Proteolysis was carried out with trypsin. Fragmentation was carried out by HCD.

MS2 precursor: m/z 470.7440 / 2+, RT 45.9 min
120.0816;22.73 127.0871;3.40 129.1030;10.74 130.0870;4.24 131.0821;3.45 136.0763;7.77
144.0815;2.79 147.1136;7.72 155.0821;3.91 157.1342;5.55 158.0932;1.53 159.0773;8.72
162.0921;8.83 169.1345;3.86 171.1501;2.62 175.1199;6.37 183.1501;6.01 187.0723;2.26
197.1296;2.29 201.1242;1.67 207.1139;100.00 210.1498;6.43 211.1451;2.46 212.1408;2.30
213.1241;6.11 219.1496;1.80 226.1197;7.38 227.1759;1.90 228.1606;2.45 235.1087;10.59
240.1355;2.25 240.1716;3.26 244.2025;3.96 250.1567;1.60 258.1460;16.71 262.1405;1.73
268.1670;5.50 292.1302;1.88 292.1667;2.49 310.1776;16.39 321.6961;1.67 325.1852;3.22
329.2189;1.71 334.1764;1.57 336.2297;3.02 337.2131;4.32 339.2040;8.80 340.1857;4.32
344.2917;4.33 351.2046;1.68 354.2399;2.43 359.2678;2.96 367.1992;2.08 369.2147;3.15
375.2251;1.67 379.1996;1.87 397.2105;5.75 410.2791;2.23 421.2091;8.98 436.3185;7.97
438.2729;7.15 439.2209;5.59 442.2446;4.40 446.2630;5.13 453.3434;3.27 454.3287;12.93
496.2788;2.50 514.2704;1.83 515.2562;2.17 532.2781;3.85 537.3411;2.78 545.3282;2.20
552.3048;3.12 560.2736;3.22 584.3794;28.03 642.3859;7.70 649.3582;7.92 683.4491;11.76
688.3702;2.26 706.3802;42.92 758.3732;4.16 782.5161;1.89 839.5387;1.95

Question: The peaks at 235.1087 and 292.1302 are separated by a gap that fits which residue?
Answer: The separation is 57.0215, consistent with glycine (G) at residue mass 57.0215.

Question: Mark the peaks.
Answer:
120.0816: imm(F)
127.0871: int GP-CO
129.1030: y1-H2O
130.0870: y1-NH3
136.0763: imm(Y)
147.1136: y1
155.0821: int GP
183.1501: int PI-CO
207.1139: a2
211.1451: int PI
235.1087: b2
268.1670: int GPI
292.1302: b3
292.1667: y2-H2O
310.1776: y2
325.1852: y5++
340.1857: int PIE
397.2105: int GPIE
421.2091: y3-H2O
439.2209: y3
552.3048: y4
649.3582: y5
688.3702: y6-H2O
706.3802: y6

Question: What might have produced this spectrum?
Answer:
1) SFGPIEYK, 99%

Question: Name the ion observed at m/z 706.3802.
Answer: At m/z 706.3802 the ion is y6, which denotes the last 6 residues (GPIEYK), charge 1+.